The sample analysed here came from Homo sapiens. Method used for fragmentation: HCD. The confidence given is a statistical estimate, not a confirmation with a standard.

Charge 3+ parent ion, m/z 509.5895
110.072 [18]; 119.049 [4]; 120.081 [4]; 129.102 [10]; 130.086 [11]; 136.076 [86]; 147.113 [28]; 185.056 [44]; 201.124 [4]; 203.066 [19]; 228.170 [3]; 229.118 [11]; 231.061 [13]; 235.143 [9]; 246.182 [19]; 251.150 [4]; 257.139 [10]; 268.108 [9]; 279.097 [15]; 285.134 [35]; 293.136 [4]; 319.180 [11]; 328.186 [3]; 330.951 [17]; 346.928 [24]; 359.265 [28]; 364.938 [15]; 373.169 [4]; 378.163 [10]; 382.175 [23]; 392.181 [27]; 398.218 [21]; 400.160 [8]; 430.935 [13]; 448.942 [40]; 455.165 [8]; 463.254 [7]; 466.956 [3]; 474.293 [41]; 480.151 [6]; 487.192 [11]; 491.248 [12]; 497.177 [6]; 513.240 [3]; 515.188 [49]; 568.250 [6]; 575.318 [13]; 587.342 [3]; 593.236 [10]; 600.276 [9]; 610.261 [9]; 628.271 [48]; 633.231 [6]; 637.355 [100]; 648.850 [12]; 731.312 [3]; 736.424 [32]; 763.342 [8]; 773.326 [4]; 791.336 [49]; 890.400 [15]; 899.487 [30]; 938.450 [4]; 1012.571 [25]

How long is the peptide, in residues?
The peptide has 12 residues.

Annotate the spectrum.
y1 +K 147.113; y2 +V 246.182; y3 +L 359.265; y4 +D 474.293; y5 +Y 637.355; y5++ 319.180; y6 +V 736.424; y7 +Y 899.487; y8 +I 1012.571; y9++ +H 575.318; y10++ +F 648.850; b2 +DD 231.061; b4 +FH 515.188; b5 +I 628.271; b6 +Y 791.336; b7 +V 890.400; y1-H2O 129.102; y1-NH3 130.086; y2-H2O 228.170; b4-H2O 497.177; b5-H2O 610.261; b6-H2O 773.326; a2 203.066; a4 487.192; a5 600.276; a6 763.342; internal DL-CO 201.124; internal DL 229.118; internal HI 251.150; internal FH-CO 257.139; internal YD 279.097; internal FH 285.134; internal DLV 328.186; internal VYD 378.163; internal YDL 392.181; internal FHI 398.218; internal DFH 400.160; internal VYDL 491.248; imm(H) 110.072; imm(F) 120.081; imm(Y) 136.076

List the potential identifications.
{"DDFHIYVYDLVK": "confident"}